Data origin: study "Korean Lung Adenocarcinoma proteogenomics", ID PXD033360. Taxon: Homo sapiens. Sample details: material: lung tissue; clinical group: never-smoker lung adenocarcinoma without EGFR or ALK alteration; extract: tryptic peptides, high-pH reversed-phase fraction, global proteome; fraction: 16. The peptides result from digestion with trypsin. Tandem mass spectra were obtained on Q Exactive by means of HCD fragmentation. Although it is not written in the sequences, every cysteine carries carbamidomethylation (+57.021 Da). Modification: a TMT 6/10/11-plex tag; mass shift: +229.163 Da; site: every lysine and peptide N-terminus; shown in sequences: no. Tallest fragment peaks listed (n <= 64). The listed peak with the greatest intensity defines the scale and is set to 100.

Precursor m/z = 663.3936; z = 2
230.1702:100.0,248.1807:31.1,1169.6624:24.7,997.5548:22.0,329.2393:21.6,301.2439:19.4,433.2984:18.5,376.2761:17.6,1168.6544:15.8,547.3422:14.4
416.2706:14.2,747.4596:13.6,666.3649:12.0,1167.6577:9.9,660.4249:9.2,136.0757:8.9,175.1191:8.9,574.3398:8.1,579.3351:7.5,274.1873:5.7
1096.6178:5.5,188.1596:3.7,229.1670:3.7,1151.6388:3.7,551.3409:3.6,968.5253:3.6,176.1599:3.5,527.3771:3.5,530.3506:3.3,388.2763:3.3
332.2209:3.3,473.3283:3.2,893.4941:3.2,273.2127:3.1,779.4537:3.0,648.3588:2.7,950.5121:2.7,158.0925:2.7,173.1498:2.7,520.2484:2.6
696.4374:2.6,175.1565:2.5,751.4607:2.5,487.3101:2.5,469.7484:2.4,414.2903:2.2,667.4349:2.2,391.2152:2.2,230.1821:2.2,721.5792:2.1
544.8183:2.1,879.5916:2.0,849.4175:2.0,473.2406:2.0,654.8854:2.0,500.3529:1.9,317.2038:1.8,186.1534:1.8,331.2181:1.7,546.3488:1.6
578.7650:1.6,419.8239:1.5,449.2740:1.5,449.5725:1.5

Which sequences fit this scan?
VSYSLNGK - confident

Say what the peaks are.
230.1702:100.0 whole tag,248.1807:31.1 ?,1169.6624:24.7 ?,997.5548:22.0 y_7,329.2393:21.6 b_1,301.2439:19.4 a_1,433.2984:18.5 y_2,376.2761:17.6 y_1,1168.6544:15.8 ?,547.3422:14.4 y_3
416.2706:14.2 b_2,747.4596:13.6 y_5,666.3649:12.0 b_4,1167.6577:9.9 ?,660.4249:9.2 y_4,136.0757:8.9 Y immonium,175.1191:8.9 ?,574.3398:8.1 ?,579.3351:7.5 b_3,274.1873:5.7 ?
1096.6178:5.5 ?,188.1596:3.7 ?,229.1670:3.7 ?,1151.6388:3.7 ?,551.3409:3.6 a_3,968.5253:3.6 ?,176.1599:3.5 ?,527.3771:3.5 ?,530.3506:3.3 ?,388.2763:3.3 a_2
332.2209:3.3 ?,473.3283:3.2 ?,893.4941:3.2 b_6,273.2127:3.1 ?,779.4537:3.0 b_5,648.3588:2.7 b_4-H2O,950.5121:2.7 b_7,158.0925:2.7 ?,173.1498:2.7 ?,520.2484:2.6 ?
696.4374:2.6 ?,175.1565:2.5 ?,751.4607:2.5 a_5,487.3101:2.5 ?,469.7484:2.4 ?,414.2903:2.2 ?,667.4349:2.2 ?,391.2152:2.2 ?,230.1821:2.2 ?,721.5792:2.1 ?
544.8183:2.1 ?,879.5916:2.0 ?,849.4175:2.0 ?,473.2406:2.0 ?,654.8854:2.0 parent-NH3(2+),500.3529:1.9 ?,317.2038:1.8 ?,186.1534:1.8 ?,331.2181:1.7 ?,546.3488:1.6 ?
578.7650:1.6 ?,419.8239:1.5 ?,449.2740:1.5 ?,449.5725:1.5 ?

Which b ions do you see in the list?
b1, b2, b3, b4, b5, b6 and b7.